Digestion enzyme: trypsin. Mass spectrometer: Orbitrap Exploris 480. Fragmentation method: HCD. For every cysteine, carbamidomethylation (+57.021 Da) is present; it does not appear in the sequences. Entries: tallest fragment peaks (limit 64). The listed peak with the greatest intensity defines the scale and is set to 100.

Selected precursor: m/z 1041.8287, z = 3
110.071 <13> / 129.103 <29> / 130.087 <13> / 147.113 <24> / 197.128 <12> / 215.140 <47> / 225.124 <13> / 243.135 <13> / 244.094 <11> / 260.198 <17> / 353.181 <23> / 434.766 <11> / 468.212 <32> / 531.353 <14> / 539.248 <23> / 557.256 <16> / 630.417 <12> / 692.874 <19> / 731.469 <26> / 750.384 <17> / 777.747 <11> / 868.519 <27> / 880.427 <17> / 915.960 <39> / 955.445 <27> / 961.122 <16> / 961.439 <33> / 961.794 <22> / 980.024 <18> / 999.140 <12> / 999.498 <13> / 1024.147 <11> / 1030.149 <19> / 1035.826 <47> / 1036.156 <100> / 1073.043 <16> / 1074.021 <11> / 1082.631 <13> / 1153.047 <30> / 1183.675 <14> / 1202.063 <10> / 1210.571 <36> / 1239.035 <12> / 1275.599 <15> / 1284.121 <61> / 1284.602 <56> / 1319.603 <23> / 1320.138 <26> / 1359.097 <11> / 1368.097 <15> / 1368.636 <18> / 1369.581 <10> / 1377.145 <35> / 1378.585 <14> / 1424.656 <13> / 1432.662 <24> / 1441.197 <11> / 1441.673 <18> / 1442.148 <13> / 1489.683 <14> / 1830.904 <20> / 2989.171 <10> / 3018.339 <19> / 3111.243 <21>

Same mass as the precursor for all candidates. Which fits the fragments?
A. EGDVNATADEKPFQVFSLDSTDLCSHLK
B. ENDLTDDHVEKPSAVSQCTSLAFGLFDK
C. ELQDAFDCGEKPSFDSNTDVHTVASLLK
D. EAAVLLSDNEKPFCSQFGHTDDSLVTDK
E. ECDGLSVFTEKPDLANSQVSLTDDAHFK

C
b and y ions with a match: 3 for A, 2 for B, 24 for C, 2 for D and 1 for E.

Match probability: 99%
Peak annotations: imm H = 110.071; y1-H2O = 129.103; y1-NH3 = 130.087; y1 = 147.113; a2 = 215.140; b2-H2O = 225.124; b2 = 243.135; int. QD = 244.094; y2 = 260.198; b3-H2O = 353.181; y8++ = 434.766; b4-H2O = 468.212; y5 = 531.353; b5-H2O = 539.248; b5 = 557.256; y6 = 630.417; y13++ = 692.874; y7 = 731.469; y14++ = 750.384; y8 = 868.519; y17++ = 915.960; y18++ = 980.024; p-H2O+++ = 1035.826; p-NH3+++ = 1036.156; y20++ = 1073.043; y10 = 1082.631; y21++ = 1153.047; y11 = 1183.675; y22-NH3++ = 1202.063; y22++ = 1210.571; b22-NH3++ = 1239.035; y23-NH3++ = 1275.599; y23++ = 1284.121; y24++ = 1319.603; y25-NH3++ = 1368.636; y25++ = 1377.145; b26++ = 1432.662; y26++ = 1441.197; y17 = 1830.904